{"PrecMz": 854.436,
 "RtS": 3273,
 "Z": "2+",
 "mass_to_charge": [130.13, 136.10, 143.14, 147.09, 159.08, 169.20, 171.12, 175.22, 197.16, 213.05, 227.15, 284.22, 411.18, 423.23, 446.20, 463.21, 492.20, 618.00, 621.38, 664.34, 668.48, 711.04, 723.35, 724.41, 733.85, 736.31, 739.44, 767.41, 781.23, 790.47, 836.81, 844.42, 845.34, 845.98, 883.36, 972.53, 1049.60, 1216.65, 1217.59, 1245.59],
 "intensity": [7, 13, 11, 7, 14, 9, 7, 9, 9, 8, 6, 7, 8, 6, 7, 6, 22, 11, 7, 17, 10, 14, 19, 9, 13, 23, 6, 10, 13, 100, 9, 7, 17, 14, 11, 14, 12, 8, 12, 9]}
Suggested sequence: GILADEDSSRPVWLK with a sodium ion in place of a proton (+21.982 Da) (unlocalised) (90%)
From protein: Fatty acid synthase (FASN, P49327)
Neutral mass: 1706.857 Da
Ions assigned:
130.13  y1-NH3
143.14  a2
147.09  y1
159.08  W immonium
171.12  b2
284.22  b3
446.20  y3
492.20  b5
621.38  b6
668.48  y11-H2O²⁺
736.31  b7
845.34  p-H2O²⁺
972.53  y8
1216.65  y10
1245.59  b12-NH3

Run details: The biological material was derived from Homo sapiens. Sample details: run type: fraction series; strain: HCCLM3; material: cultured cells; health: hepatocellular carcinoma; medium: DMEM with 10% fetal bovine serum; extract: whole-cell lysate tryptic peptides, high-pH reversed-phase fractionated; fraction: 4. The proteins underwent trypsin digestion. The peptide ions were fragmented by HCD; the mass spectrometer was Q Exactive HF. Low-resolution MS/MS; allow 0.5 m/z on fragment masses.